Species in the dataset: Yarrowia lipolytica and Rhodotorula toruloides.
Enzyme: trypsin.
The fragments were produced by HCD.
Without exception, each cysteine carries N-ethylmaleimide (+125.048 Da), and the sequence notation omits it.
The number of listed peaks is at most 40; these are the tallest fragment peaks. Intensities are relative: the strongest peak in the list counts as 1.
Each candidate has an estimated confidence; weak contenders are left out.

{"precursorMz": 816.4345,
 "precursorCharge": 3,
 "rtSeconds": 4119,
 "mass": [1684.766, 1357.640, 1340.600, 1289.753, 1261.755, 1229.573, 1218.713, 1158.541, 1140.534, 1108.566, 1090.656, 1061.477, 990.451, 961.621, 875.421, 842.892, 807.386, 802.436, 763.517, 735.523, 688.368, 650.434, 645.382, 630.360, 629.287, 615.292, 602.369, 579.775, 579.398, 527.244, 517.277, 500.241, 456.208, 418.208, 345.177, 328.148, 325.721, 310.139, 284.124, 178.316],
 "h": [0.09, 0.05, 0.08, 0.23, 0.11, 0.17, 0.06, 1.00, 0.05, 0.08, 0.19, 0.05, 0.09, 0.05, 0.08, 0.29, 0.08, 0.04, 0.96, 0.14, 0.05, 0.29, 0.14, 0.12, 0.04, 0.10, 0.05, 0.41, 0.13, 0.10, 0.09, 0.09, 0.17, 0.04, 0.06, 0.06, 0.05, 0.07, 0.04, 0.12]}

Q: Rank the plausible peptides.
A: RVPLIAIPTEQAPADFVEHSEK
Est. probability: 0.99

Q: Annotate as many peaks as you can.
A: int PAD at 284.124, int PTE-H2O at 310.139, b6^2 at 325.721, int PTE at 328.148, y3-H2O at 345.177, int PTEQ at 456.208, y4 at 500.241, int PTEQA at 527.244, b5 at 579.398, y10^2 at 579.775, y11^2 at 615.292, y5 at 629.287, b12^2 at 645.382, b6 at 650.434, a7 at 735.523, b7 at 763.517, y15^2 at 842.892, y7 at 875.421, b9 at 961.621, y8 at 990.451, y9 at 1061.477, b10 at 1090.656, y10-H2O at 1140.534, y10 at 1158.541, b11 at 1218.713, y11 at 1229.573, a12 at 1261.755, b12 at 1289.753, y12-NH3 at 1340.600, y12 at 1357.640, y15 at 1684.766